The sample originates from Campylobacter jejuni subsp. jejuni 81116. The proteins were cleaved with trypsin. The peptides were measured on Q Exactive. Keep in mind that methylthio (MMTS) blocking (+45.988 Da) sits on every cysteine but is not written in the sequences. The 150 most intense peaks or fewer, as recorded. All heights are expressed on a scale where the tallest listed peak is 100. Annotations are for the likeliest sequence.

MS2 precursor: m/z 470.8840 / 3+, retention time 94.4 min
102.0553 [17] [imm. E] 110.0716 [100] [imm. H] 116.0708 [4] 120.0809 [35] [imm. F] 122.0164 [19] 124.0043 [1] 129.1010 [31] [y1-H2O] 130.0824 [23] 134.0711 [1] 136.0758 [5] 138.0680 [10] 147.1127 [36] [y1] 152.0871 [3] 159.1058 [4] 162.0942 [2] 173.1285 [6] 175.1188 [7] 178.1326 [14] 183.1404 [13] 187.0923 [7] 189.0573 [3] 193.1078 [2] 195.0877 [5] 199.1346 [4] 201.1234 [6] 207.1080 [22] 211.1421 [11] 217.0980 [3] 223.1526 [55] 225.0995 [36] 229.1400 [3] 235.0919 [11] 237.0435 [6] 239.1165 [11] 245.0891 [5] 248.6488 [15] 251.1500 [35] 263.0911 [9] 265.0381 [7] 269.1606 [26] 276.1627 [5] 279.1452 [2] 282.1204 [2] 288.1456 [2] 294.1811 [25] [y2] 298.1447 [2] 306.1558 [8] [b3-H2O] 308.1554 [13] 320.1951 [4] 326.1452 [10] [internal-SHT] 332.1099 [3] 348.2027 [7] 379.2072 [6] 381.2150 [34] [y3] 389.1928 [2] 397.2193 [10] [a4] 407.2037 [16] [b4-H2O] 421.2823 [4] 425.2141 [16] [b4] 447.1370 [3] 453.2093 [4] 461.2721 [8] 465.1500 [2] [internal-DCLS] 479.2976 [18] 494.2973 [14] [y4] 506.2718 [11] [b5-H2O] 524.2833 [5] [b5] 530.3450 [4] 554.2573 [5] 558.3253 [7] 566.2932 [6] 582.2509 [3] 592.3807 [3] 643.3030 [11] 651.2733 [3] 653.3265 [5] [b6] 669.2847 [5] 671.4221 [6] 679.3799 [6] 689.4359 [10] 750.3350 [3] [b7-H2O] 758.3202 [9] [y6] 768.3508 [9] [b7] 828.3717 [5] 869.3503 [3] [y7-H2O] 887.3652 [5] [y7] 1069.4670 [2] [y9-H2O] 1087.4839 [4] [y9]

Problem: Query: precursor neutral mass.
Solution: In daltons, 1409.630, from (m/z − 1.00728) × 3.

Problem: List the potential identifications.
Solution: {"VSHTVEDCLSFK": "firm, 99%"}

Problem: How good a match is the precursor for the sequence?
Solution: That is an error of -1.2 ppm, since the calculated m/z is 470.8846.

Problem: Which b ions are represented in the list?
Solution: b4, b5, b6 and b7.